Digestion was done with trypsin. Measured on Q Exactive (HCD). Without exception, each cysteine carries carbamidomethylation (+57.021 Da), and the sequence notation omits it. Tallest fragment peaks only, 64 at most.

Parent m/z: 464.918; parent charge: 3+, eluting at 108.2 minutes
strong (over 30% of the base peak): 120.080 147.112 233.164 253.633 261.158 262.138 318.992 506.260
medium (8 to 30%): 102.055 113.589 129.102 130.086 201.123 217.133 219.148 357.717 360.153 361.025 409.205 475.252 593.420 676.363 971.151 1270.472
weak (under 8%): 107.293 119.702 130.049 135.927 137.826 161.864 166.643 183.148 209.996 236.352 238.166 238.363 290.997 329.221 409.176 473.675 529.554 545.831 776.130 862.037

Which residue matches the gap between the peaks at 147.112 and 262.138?
A gap of 115.026 fits aspartate (D), residue mass 115.027.

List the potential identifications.
  LFVDIEGLPFDK | 0.99

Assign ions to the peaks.
102.055 (immonium E); 120.080 (immonium F); 129.102 (y1-H2O+); 130.086 (y1-NH3+); 147.112 (y1+); 233.164 (a2+); 253.633 (y4++); 261.158 (b2+); 262.138 (y2+); 360.153 (int PFD); 409.205 (y3+); 475.252 (b4+); 506.260 (y4+); 676.363 (y6+)

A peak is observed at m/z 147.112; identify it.
It is y1+ at m/z 147.112: the last residue (K), charge 1+.

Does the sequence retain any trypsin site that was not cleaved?
Zero.

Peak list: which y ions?
y1, y2, y3, y4 and y6.